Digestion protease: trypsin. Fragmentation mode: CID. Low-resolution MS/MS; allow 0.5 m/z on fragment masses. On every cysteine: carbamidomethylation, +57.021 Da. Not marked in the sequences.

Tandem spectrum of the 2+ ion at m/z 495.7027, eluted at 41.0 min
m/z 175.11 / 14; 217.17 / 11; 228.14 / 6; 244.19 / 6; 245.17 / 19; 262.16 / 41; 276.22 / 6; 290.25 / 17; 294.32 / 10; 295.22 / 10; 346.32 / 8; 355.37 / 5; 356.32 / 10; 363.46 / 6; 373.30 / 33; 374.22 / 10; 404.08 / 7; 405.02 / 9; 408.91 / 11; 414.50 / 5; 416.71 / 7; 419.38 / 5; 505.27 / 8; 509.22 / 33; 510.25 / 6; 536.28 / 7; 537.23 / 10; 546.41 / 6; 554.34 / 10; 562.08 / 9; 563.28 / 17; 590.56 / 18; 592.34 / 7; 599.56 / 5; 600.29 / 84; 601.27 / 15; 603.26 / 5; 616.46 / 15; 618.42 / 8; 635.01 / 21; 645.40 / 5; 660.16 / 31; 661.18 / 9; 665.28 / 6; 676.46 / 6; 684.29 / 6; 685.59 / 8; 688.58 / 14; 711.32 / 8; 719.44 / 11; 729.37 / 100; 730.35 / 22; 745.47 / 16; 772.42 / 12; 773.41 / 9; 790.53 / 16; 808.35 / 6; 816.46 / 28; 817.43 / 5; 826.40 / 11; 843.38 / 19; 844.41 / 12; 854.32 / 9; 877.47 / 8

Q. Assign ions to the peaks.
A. y1 (175.11), y2 (290.25), y4 (600.29), y5 (729.37), y6 (843.38), b2 (262.16), b4 (554.34), b6 (816.46), y5-H2O (711.32), b2-H2O (244.19), b2-NH3 (245.17), b3-H2O (373.30), b4-H2O (536.28), b4-NH3 (537.23), b5-NH3 (684.29), y4 M+1 (601.27), y5 M+1 (730.35), b6 M+1 (817.43), y6 M+1 (844.41)

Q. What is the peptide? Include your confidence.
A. FNEYM[+15.9949]DR - confident

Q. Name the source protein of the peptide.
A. FHA domain-containing protein (B9G79_15965, A0A1Z3NBY4, Bdellovibrio bacteriovorus), residues 177 to 183.

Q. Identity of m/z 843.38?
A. Ion: y6. m/z: 843.38. Corresponds to the last 6 residues (NEYMDR), charge 1+.

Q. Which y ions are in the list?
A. y1, y2, y4, y5 and y6.